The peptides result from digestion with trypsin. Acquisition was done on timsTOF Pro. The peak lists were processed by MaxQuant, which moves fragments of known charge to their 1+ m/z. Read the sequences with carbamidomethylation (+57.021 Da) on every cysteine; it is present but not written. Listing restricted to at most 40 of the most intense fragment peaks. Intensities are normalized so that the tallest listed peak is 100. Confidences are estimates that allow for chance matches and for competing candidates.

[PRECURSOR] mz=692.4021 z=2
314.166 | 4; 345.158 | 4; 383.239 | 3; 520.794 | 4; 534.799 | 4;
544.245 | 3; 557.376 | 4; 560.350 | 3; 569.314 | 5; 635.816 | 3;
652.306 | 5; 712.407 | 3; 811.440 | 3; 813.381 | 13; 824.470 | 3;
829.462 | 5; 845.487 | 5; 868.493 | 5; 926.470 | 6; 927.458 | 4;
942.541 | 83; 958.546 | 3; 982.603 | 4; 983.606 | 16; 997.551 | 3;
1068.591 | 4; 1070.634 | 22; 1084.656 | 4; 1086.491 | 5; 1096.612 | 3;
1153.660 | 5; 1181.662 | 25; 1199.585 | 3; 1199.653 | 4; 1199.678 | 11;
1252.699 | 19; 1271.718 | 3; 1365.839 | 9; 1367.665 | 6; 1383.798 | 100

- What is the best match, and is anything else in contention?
  ALEKPERPFLAI - confident

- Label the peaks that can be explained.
  y(5) = 560.350 | y(7) = 845.487 | y(8) = 942.541 | y(9) = 1070.634 | y(10) = 1199.678 | b(3) = 314.166 | b(7) = 824.470 | b(9) = 1068.591 | b(9) 2+ = 534.799 | b(10) = 1181.662 | b(11) = 1252.699 | precursor = 1383.798

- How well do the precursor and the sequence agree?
  Theory gives m/z 692.4034; the error is then -1.8 ppm.

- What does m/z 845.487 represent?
  mz=845.487; ion=y(7); description=the last 7 residues (ERPFLAI), charge 1+

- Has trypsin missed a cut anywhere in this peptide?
  Count: 0.

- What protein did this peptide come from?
  Phosphoglycerate kinase 2 (Pgk2, P09041), residues 200 to 211.